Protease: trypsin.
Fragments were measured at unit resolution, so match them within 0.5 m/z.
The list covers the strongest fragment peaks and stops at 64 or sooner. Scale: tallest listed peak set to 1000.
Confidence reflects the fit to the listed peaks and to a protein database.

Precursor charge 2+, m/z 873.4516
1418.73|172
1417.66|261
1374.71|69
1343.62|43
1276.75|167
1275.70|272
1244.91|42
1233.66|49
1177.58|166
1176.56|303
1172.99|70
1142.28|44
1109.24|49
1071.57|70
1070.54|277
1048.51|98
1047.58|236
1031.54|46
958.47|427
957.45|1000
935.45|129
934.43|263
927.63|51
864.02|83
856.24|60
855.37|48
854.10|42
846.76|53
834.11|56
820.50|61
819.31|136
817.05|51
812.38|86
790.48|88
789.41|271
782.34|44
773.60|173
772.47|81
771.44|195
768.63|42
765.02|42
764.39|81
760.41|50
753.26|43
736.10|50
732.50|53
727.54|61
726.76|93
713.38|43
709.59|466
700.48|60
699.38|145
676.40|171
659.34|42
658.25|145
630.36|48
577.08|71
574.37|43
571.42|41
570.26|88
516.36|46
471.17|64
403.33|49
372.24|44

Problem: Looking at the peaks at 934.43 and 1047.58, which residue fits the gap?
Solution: The separation is 113.15, consistent with leucine or isoleucine (L/I) at residue mass 113.08.

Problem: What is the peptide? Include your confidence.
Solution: VSGQVVEIDSSEIIDR (prob. 0.99)

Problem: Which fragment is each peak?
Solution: b4+ (372.24), y3+ (403.33), b5+ (471.17), y4+ (516.36), b6+ (570.26), b6+ iso1 (571.42), b7+ (699.38), b7+ iso1 (700.48), y6+ (732.50), y14-H2O++ (771.44), b8+ (812.38), y7+ (819.31), y7+ iso1 (820.50), b9+ (927.63), y8+ (934.43), y8+ iso1 (935.45), y9+ (1047.58), y9+ iso1 (1048.51), y10+ (1176.56), y10+ iso1 (1177.58), y11+ (1275.70), y11+ iso1 (1276.75), b13+ (1343.62), y12+ (1374.71)